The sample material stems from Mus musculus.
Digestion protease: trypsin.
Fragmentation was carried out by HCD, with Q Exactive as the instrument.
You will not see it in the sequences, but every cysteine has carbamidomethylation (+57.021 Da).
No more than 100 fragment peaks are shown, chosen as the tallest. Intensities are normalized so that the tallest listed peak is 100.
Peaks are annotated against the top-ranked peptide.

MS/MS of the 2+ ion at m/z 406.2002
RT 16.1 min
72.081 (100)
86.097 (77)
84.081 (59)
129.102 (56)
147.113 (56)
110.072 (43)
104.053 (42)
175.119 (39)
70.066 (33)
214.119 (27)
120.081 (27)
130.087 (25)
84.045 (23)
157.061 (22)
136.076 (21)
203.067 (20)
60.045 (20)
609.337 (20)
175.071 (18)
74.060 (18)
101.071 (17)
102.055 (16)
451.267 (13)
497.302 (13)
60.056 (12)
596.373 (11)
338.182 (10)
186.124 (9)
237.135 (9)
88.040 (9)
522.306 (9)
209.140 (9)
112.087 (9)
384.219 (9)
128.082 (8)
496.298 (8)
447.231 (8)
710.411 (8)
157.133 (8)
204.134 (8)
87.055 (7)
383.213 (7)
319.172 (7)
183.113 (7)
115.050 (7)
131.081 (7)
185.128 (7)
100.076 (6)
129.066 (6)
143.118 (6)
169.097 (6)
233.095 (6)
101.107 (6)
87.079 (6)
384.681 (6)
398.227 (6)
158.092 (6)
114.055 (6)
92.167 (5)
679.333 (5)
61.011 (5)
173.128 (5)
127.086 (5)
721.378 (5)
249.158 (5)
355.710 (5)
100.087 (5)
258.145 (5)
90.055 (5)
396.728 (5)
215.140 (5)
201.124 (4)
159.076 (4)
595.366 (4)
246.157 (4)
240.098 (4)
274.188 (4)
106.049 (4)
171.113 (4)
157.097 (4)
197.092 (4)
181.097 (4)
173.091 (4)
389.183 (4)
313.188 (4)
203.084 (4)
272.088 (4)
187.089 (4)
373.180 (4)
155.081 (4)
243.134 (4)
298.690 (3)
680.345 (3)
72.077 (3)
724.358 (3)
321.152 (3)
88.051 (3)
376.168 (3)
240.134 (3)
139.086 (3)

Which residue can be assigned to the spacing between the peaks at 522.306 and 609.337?
Measured gap 87.031 versus residue mass 87.032: a match to serine (S).

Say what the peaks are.
60.045 is a1 | 86.097 is immonium L/I | 88.040 is immonium D | 112.087 is immonium R-NH3 | 136.076 is immonium Y | 158.092 is y1-NH3 | 175.071 is a2 | 175.119 is y1 | 203.067 is b2 | 272.088 is b3-H2O | 321.152 is y2-NH3 | 338.182 is y2 | 451.267 is y3 | 522.306 is y4 | 609.337 is y5 | 724.358 is y6

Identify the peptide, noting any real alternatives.
SDSAIYR (near certain)

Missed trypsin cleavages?
None were missed.